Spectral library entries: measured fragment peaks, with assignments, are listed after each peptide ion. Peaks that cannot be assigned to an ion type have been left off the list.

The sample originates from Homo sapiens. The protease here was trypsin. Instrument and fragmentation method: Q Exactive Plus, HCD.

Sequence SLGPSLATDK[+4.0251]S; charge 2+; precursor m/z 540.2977
127.087 9 int(GP-CO)
155.082 7 int(GP)
173.129 100 a2
185.092 3 int(PS)
185.127 4 int(LA)
201.124 26 b2
224.103 3 int(GPS-H2O)
238.169 5 y2
242.114 6 int(GPS)
248.154 4 int(DK[+4.0251])
258.145 6 b3
327.201 3 a4
337.188 4 b4-H2O
349.202 3 int(TDK[+4.0251])
353.199 3 y3
354.198 3 y7-H2O 2+
355.201 3 b4
411.729 14 y8 2+
431.230 3 y9-H2O 2+
440.239 4 y9 2+
454.246 10 y4
507.273 3 y5-H2O
525.282 15 y5
585.287 3 int(PSLATD)
638.363 7 y6
707.389 2 y7-H2O
725.397 14 y7
822.450 12 y8
861.456 4 y9-H2O
879.473 43 y9
Certainty: near certain, 99%

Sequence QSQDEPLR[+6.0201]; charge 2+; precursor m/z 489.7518
102.055 9 imm. E
164.113 5 y1-NH3
181.139 41 y1
188.104 9 a2
198.087 26 b2-H2O
199.071 16 b2-NH3
216.099 11 b2
217.081 18 int(DE-CO)
227.067 7 int(DE-H2O)
244.094 5 int(QD)
245.077 7 int(DE)
294.224 9 y2
326.146 6 b3-H2O
327.130 13 b3-NH3
373.697 7 y6-NH3 2+
374.249 12 y3-NH3
391.277 100 y3
441.172 17 b4-H2O
442.162 13 b4-NH3
480.746 84 p-H2O 2+
502.307 12 y4-H2O
520.319 50 y4
570.217 8 b5-H2O
617.332 5 y5-H2O
635.346 58 y5
746.379 26 y6-NH3
763.409 30 y6
850.430 26 y7
Certainty: near certain, 99%

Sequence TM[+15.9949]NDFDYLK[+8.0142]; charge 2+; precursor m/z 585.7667
136.076 63 imm. Y
137.117 52 y1-H2O
155.127 82 y1
185.093 30 b2-CH4SO
249.092 41 b2
268.212 32 y2
378.133 13 int(DFD)
431.277 38 y3
546.308 25 y4
553.769 18 p-CH4SO 2+
693.375 36 y5
808.398 29 y6
905.417 13 y7-NH3
922.443 100 y7
Certainty: near certain, 99%

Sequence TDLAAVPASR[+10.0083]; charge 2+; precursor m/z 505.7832
141.103 3 int(PA-CO)
143.082 7 int(AA)
169.097 4 int(PA)
185.128 26 y1
189.087 35 a2
201.123 9 int(DL-CO)
217.082 69 b2
229.119 6 int(DL)
242.148 4 int(AAV)
256.166 12 int(LAA)
300.155 6 int(DLA)
302.170 4 a3
312.154 4 b3-H2O
330.166 27 b3
383.193 3 b4-H2O
401.205 9 b4
440.251 100 y4
444.249 3 a5
454.230 4 b5-H2O
472.240 6 b5
539.318 38 y5
610.355 90 y6
681.392 96 y7
794.477 30 y8
909.497 6 y9
Certainty: very likely, 90%